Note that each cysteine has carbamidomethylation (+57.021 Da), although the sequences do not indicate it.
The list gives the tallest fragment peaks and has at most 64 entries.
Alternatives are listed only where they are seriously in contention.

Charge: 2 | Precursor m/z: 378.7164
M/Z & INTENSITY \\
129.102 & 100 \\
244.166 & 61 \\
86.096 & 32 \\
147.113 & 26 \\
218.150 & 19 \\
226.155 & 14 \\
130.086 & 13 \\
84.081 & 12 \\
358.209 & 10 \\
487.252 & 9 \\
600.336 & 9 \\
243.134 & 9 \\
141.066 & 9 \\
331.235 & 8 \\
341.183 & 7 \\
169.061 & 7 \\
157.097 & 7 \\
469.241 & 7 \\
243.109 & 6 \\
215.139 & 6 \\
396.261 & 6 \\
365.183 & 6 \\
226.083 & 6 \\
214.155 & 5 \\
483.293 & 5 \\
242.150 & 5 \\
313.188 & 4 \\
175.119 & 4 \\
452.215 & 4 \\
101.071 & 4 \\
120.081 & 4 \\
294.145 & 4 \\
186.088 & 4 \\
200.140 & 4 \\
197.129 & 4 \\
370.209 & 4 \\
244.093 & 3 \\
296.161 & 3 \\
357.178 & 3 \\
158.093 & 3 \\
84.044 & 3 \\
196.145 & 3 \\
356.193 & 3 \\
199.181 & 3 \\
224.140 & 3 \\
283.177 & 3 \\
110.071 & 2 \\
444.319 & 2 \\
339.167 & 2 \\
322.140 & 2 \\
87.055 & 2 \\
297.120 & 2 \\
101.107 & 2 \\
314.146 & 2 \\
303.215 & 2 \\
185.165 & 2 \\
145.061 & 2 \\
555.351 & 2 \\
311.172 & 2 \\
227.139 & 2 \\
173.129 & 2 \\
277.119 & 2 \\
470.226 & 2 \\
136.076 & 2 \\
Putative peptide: GVIENPK (fairly confident, 85%) or GVLENPK (doubtful, 15%)
PTMs: none
Molecular formula: C33H57N9O11
Precursor neutral mass: 755.418 Da
Peak identities (first sequence): 84.044 = imm. E-H2O, 84.081 = imm. K-NH3, 86.096 = imm. L/I, 87.055 = imm. N, 101.107 = imm. K, 129.102 = a2, 130.086 = y1-NH3, 147.113 = y1, 157.097 = b2, 215.139 = int(IE-CO), 226.083 = int(EN-H2O), 226.155 = y2-H2O, 227.139 = y2-NH3, 243.134 = int(IE), 244.093 = int(EN), 244.166 = y2, 339.167 = int(IEN-H2O), 341.183 = y3-NH3, 357.178 = int(IEN), 358.209 = y3, 469.241 = y4-H2O, 470.226 = y4-NH3, 487.252 = y4, 600.336 = y5

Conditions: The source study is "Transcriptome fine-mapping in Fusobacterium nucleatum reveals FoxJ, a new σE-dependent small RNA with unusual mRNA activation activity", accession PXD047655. The specimen is from Fusobacterium nucleatum subsp. nucleatum ATCC 23726. Sample conditions: strain: ATCC 23726; material: cells; genome: NZ_CP028109.1. Proteins were proteolysed with trypsin. The instrument in this experiment was Orbitrap Fusion; ions were fragmented by HCD.